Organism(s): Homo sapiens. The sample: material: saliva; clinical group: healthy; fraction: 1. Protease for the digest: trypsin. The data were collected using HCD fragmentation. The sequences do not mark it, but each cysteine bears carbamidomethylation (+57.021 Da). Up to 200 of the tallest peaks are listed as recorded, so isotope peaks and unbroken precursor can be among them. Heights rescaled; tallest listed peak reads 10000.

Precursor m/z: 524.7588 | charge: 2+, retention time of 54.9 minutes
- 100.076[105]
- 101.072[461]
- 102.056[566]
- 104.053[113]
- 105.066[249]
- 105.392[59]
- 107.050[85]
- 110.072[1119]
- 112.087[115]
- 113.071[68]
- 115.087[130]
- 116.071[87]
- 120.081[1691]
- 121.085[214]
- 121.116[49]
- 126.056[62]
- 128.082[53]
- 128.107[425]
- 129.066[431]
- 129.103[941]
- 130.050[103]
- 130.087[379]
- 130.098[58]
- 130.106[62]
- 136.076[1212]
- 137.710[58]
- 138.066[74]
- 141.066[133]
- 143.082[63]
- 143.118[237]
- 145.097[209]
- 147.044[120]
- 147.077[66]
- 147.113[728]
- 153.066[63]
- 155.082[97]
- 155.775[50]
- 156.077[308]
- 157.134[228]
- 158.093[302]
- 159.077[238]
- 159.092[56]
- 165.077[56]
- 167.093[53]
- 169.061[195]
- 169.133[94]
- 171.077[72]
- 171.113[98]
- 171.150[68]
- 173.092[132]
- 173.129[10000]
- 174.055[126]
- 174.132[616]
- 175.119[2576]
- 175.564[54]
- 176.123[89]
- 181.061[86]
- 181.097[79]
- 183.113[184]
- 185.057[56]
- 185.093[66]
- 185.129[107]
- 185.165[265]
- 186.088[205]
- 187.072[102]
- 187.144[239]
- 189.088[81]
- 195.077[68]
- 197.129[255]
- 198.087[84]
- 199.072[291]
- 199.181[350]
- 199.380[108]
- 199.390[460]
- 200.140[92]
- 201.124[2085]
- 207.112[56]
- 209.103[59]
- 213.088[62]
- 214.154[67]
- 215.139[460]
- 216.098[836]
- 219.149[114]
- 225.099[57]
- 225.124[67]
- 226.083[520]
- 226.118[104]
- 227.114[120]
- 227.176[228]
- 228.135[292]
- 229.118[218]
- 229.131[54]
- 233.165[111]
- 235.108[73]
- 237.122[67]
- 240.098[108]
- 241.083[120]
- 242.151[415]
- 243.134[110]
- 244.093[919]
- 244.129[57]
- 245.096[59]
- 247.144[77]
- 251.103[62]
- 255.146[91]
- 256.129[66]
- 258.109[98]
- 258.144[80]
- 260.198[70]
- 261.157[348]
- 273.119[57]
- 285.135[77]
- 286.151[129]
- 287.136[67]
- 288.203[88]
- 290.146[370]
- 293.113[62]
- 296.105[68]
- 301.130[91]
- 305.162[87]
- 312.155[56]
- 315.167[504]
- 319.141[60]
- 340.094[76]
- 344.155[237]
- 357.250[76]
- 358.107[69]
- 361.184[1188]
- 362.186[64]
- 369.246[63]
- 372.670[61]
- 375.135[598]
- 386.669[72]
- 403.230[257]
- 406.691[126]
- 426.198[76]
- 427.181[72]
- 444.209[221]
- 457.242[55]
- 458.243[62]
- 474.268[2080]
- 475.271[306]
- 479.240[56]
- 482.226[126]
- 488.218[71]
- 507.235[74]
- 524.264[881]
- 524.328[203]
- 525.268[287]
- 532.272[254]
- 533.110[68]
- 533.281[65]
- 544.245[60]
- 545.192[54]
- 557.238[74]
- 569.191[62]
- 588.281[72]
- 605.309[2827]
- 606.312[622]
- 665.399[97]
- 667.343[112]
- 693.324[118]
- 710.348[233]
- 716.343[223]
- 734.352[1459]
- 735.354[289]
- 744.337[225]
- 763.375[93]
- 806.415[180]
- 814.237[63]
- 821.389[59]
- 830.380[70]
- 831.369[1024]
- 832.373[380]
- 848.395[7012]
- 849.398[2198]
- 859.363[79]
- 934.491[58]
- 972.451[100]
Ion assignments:
  175.119 y1
  290.146 y2
  361.184 y3
  474.268 y4
  605.309 y5
  734.352 y6
  848.395 y7
  201.124 b2
  315.167 b3
  444.209 b4
  158.093 y1-NH3
  273.119 y2-NH3
  344.155 y3-NH3
  457.242 y4-NH3
  588.281 y5-NH3
  716.343 y6-H2O
  830.380 y7-H2O
  831.369 y7-NH3
  183.113 b2-H2O
  426.198 b4-H2O
  427.181 b4-NH3
  557.238 b5-H2O
  173.129 a2
  157.134 internal LA-CO
  159.077 internal AD-CO
  185.129 internal LA
  187.072 internal AD
  200.140 internal IN-CO
  216.098 internal NE-CO
  226.083 internal NE-H2O
  228.135 internal IN
  244.093 internal NE
  375.135 internal NEM
  488.218 internal INEM
  102.056 immonium E
  104.053 immonium M
  112.087 immonium R-NH3
  174.132 a2 iso1
  176.123 y1 iso1
  245.096 internal NE iso1
  362.186 y3 iso1
  475.271 y4 iso1
  606.312 y5 iso1
  735.354 y6 iso1
  832.373 y7-NH3 iso1
  849.398 y7 iso1
Leading candidate: SINEMLADR, probability 0.99
Mods: none
Mass error: +1.1 ppm
Protein: Protein-arginine deiminase type-1 (PADI1, Q9ULC6)
Measured neutral mass: 1047.503 Da
Stretches of unproven order: S1-I2